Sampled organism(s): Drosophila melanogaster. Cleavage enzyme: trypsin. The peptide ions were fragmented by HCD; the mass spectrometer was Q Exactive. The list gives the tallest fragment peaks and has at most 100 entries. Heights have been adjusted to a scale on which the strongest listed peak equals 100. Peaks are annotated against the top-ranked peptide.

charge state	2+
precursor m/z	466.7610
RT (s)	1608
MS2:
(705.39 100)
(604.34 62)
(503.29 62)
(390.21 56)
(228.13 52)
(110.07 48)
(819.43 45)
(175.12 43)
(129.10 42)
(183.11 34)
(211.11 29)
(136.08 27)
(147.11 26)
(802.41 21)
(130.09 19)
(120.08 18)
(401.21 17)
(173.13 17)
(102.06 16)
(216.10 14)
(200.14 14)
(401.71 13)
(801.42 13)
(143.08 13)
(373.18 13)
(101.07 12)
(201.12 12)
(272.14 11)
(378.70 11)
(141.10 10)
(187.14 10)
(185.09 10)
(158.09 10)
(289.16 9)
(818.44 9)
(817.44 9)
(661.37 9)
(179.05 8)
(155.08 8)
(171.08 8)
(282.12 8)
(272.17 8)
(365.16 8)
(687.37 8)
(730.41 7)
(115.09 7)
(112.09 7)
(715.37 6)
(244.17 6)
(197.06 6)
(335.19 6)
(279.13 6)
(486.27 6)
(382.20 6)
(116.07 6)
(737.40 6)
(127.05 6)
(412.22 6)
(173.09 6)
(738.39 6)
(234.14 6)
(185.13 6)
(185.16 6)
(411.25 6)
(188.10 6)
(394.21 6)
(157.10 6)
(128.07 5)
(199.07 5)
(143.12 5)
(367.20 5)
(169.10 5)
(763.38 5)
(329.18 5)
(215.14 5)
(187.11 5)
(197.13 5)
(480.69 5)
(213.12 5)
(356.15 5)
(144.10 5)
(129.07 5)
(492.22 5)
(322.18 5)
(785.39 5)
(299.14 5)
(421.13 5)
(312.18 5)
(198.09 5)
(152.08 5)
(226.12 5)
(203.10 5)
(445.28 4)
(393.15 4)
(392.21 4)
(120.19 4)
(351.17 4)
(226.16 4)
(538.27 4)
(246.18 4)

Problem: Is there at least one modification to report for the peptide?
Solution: No modifications to list.

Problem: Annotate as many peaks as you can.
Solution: y1 +R (175.12), y2 +N (289.16), y3 +T (390.21), y4 +I (503.29), y5 +T (604.34), y6 +T (705.39), y7 +N (819.43), b2 +LN (228.13), b3 +T (329.18), y1-17 (158.09), y2-17 (272.14), y3-17 (373.18), y4-17 (486.27), y6-18 (687.37), y7-18 (801.42), y7-17 (802.41), y7-18^2+ (401.21), b2-17 (211.11), b4-18 (412.22), a2 (200.14), internal TT-18 (185.09), internal TI-28 (187.14), internal NT-28 (188.10), internal TI-18 (197.13), internal NT-18 (198.09), internal TT (203.10), internal TI (215.14), internal NT (216.10), immonium R-17 (112.09)

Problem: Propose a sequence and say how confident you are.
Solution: LNTTITNR
Conf.: secure

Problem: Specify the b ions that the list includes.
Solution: b2 and b3.

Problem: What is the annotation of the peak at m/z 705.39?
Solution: The ion y6 gives the peak at m/z 705.39; it corresponds to the last 6 residues (TTITNR), charge 1+.